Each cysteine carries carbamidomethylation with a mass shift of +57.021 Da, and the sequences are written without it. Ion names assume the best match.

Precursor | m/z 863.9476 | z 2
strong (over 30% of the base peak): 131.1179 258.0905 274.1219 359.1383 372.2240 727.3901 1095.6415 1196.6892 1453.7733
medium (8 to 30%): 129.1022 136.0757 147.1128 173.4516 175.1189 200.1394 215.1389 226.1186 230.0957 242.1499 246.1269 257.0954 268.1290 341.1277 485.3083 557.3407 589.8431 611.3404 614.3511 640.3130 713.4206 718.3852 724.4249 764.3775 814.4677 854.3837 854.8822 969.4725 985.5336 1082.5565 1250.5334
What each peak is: 129.1022 = y1-H2O, 147.1128 = y1, 215.1389 = int(LT), 226.1186 = int(PQ), 230.0957 = int(CP-CO), 246.1269 = a2, 258.0905 = int(CP), 274.1219 = b2, 341.1277 = int(PCT-H2O), 359.1383 = int(PCT), 372.2240 = y3, 485.3083 = y4, 589.8431 = y11-H2O++, 611.3404 = int(PALTVE), 614.3511 = y5, 640.3130 = int(PCTPAL), 713.4206 = y6, 718.3852 = y13-H2O++, 727.3901 = y13++, 814.4677 = y7, 1095.6415 = y10, 1196.6892 = y11, 1453.7733 = y13
Plausible peptides:
1) LCPCTPALTVEIPQK (secure, 99%)
Calculated mass: 1725.8794 Da | Precursor mass error: +0.7 ppm | Matched intensity: 72% | Bonds covered: 9 of 14 | Species: Sulfurospirillum multivorans | Observed mass: 1725.881 Da | Order taken from the database: L1-C2, P3-C4, P6-L8, P13-Q14

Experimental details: Organisms in this study: Sulfurospirillum multivorans and Sulfurospirillum cavolei NBRC 109482. The sample: material: cells; extract: crude extract, short SDS gel cleanup. Proteolysis: trypsin. Fragment spectra were generated by HCD and measured on Orbitrap Fusion.